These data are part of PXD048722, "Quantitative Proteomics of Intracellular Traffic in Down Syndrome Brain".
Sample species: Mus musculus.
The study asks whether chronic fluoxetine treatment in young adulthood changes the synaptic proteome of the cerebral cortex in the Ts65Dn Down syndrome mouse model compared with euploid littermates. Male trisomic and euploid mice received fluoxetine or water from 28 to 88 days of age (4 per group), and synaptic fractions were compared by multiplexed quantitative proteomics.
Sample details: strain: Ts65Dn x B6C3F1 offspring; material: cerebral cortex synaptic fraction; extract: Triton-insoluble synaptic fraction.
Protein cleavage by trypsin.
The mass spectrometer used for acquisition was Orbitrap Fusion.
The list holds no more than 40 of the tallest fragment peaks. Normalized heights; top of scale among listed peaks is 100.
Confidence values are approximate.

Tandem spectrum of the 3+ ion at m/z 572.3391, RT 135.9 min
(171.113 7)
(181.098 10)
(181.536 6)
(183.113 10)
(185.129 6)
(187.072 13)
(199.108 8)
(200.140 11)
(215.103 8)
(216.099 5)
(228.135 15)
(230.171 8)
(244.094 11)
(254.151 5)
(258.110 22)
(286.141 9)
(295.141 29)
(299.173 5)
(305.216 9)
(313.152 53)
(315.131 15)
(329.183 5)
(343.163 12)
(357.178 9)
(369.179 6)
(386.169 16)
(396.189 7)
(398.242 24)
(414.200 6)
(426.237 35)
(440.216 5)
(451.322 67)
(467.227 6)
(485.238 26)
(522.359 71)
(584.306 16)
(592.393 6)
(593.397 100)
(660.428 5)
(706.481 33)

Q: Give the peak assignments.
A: 451.322 [y1 +K(tmtpro)] | 522.359 [y2 +A] | 593.397 [y3 +A] | 706.481 [y4 +I] | 228.135 [b3 +GAV] | 343.163 [b4 +D] | 414.200 [b5 +A] | 485.238 [b6 +A] | 584.306 [b7 +V] | 396.189 [b5-18] | 467.227 [b6-18] | 200.140 [a3] | 171.113 [int(AV)] | 181.098 [int(PT-18)] | 185.129 [int(IA)] | 187.072 [int(DA)] | 199.108 [int(PT)] | 215.103 [int(VD)] | 216.099 [int(TN)] | 258.110 [int(DAA)] | 286.141 [int(AVD)] | 295.141 [int(PTN-18)] | 313.152 [int(PTN)] | 329.183 [int(TNI)] | 357.178 [int(AVDA)] | 426.237 [int(PTNI)] | 305.216 [tag ion]

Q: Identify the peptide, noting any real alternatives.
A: GAVDAAVPTNIIAAK(tmtpro) - 99%

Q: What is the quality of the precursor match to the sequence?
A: The m/z should be 572.3389 in theory, so the error is +0.3 ppm.

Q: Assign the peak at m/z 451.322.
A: m/z 451.322, ion y1, the last residue (K), charge 1+.